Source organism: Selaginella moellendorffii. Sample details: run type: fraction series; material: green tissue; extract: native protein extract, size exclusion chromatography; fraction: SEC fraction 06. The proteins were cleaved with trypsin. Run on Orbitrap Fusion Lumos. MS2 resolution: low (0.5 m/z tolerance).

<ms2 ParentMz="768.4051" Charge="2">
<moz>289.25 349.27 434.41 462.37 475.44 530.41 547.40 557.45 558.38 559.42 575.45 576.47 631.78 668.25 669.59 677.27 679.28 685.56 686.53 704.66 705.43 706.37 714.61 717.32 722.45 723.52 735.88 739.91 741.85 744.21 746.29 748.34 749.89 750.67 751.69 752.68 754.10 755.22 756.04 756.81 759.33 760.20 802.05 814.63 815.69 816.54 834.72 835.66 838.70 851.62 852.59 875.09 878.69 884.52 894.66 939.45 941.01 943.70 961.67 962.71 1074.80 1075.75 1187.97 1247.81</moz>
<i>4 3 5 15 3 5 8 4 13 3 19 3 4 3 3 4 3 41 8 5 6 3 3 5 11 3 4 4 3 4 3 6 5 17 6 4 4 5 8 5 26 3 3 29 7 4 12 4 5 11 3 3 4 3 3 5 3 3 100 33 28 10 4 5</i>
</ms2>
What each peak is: {"289.25": "y2 +NR", "475.44": "y3 +W", "685.56": "y5 +PL", "814.63": "y6 +E", "961.67": "y7 +F", "1074.80": "y8 +I", "1187.97": "y9 +L", "349.27": "b3 +FSN", "462.37": "b4 +L", "575.45": "b5 +I", "722.45": "b6 +F", "851.62": "b7 +E", "1247.81": "b10 +PLW", "943.70": "y7-H2O", "557.45": "b5-H2O", "558.38": "b5-NH3", "705.43": "b6-NH3", "834.72": "b7-NH3", "434.41": "a4", "547.40": "a5", "759.33": "prec-H2O(2+)", "559.42": "b5-NH3 13C", "576.47": "b5 13C", "686.53": "y5 13C", "706.37": "b6-NH3 13C", "723.52": "b6 13C", "815.69": "y6 13C", "835.66": "b7-NH3 13C", "852.59": "b7 13C", "962.71": "y7 13C", "1075.75": "y8 13C"}
Peptide call: FSNLIFEPLWNR
Posterior probability: 99%
Modified residues: none
Elemental formula: C74H106N18O18
Calculated monoisotopic mass: 1534.7932 Da
Bonds covered: 7 of 11
Order not fixed by the main ion series: F1-N3, P8-L9, N11-R12